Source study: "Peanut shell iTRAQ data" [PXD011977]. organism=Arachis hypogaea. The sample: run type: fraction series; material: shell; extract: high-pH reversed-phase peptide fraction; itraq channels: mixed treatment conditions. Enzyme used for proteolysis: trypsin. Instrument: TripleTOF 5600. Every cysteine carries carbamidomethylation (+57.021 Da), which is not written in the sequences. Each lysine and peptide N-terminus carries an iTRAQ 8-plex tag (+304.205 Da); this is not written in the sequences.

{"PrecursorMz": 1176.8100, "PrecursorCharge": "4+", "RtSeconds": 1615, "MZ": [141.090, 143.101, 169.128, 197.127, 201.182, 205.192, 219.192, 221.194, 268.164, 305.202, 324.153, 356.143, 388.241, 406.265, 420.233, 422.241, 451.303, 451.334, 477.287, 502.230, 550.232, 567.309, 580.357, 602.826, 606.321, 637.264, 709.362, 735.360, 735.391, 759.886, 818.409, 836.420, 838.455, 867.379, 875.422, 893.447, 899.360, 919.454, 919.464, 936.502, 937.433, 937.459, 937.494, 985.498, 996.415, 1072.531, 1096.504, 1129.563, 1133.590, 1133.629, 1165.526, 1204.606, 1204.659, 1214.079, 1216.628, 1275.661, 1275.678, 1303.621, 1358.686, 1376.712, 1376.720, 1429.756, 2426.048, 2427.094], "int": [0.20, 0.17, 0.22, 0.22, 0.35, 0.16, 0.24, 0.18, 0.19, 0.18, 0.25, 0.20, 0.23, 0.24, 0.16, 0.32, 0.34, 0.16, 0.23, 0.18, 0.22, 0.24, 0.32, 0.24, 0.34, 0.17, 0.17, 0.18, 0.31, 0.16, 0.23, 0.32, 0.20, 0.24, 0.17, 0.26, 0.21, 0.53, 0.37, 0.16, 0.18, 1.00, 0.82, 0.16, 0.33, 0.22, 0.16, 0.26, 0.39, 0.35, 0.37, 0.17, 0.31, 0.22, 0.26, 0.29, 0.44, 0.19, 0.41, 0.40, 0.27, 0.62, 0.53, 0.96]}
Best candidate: TAEETTPVAATAAEESSEVVPPPEESTEEQSSGSFEEEK
Certainty: 90%
Modified residues: only the fixed ones | Theoretical neutral mass: 4703.2082 Da | Precursor mass error: +0.6 ppm | Intensity explained: 43% | Cleavages seen: 16 of 38 | Protein match: Cytochrome c oxidase subunit 6b-1 (Ahy_A07g036428, A0A445CG57) | Residues: 41-79 | Protein's organism: Arachis hypogaea | Residues the ladder does not order: A2-E4, P7-V8, A12-V20, P22-Q30, E38-K39
Peak identities:
580.357 → y(2) +EK
838.455 → y(4) +EE
985.498 → y(5) +F
1072.531 → y(6) +S
1129.563 → y(7) +G
1303.621 → y(9) +SS
1165.526 → y(18)²⁺
2427.094 → y(19) +P
406.265 → b(1) +T
735.391 → b(4) +AEE
836.420 → b(5) +T
937.494 → b(6) +T
1133.590 → b(8) +PV
1204.659 → b(9) +A
1275.678 → b(10) +A
1376.720 → b(11) +T
818.409 → b(5)-H2O
919.464 → b(6)-H2O
1358.686 → b(11)-H2O
1429.756 → b(12)-H2O
268.164 → internal PVA
324.153 → internal PPE
356.143 → internal PEE